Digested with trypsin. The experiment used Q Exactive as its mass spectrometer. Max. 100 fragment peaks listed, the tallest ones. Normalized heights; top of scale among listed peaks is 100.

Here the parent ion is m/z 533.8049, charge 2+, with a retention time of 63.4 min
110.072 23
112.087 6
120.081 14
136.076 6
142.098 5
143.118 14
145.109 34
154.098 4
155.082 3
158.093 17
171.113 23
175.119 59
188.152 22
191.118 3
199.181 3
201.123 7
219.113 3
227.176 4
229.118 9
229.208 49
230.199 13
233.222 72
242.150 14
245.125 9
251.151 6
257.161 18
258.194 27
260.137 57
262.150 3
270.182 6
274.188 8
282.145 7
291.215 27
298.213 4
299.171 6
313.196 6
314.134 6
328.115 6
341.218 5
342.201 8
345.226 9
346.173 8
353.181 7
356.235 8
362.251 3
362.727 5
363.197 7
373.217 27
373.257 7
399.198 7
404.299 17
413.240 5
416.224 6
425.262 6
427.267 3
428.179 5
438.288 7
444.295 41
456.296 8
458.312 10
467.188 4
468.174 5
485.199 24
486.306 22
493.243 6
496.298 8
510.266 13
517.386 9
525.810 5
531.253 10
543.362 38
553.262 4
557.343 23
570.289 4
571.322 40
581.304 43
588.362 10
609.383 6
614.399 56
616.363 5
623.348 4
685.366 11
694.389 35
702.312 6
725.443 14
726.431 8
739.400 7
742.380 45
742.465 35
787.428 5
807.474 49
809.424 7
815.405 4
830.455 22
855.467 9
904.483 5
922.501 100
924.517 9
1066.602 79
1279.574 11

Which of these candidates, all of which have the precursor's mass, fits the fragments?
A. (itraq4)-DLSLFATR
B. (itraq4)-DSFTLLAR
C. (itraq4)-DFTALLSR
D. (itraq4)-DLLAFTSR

(D)
Tally of matched b and y ions: 5 for A, 3 for B, 4 for C and 11 for D.

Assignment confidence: 0.99
Assignments:
immonium R-NH3	112.087
immonium F	120.081
whole tag	145.109
y1-NH3	158.093
y1	175.119
y2-NH3	245.125
b1	260.137
y2	262.150
internal LLA	298.213
a2	345.226
y3-NH3	346.173
y3	363.197
b2	373.217
a3	458.312
b3	486.306
y4-NH3	493.243
y4	510.266
b4	557.343
y5	581.304
y6	694.389
y7	807.474
precursor	1066.602
Probable co-eluting peptide: (itraq4)-IPTDNGLQAVAVVR (3+, m/z 532.98): y2 274.188, y3 373.257, y4 444.295, b3 456.296, y5 543.362, b4 571.322, y6 614.399, b5 685.366, b7 855.467